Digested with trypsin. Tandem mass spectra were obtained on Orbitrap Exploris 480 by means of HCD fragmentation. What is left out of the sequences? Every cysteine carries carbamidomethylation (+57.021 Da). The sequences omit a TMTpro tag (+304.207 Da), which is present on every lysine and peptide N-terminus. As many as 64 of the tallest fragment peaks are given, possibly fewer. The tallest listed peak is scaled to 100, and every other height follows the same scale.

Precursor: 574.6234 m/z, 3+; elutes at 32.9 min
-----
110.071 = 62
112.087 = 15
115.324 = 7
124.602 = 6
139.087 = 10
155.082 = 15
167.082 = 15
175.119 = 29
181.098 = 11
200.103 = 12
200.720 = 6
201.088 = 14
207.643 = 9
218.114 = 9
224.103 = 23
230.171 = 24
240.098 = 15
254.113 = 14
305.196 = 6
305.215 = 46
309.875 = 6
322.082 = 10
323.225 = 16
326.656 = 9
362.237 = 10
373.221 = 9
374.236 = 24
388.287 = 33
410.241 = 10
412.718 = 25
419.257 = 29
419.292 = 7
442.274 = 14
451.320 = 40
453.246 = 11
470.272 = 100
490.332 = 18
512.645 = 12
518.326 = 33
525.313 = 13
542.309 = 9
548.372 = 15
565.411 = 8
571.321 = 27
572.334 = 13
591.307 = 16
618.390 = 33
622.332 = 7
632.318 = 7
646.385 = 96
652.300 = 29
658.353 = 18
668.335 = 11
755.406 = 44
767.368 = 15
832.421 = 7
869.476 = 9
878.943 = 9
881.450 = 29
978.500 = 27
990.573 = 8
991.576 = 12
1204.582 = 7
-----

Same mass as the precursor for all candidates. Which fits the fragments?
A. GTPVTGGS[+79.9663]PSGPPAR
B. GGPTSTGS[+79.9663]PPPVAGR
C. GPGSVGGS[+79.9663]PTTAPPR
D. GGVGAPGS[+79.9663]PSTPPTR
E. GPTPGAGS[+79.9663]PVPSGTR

It is D, GGVGAPGS[+79.9663]PSTPPTR.

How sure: 99%
Annotated peaks: Imm-R-NH3 (112.087), int(PG) (155.082), y1 (175.119), cleaved tag (305.215), int(PGS[+79.9663]) (322.082), b1 (362.237), y3 (373.221), y8-H3PO4^2 (412.718), b2 (419.257), y4-NH3 (453.246), y4 (470.272), a3 (490.332), b3 (518.326), y5 (571.321), a5 (618.390), b5 (646.385), y13^2 (652.300), y6 (658.353), y7 (755.406), b8-H3PO4 (869.476), y9-H3PO4 (881.450), y10-H3PO4 (978.500)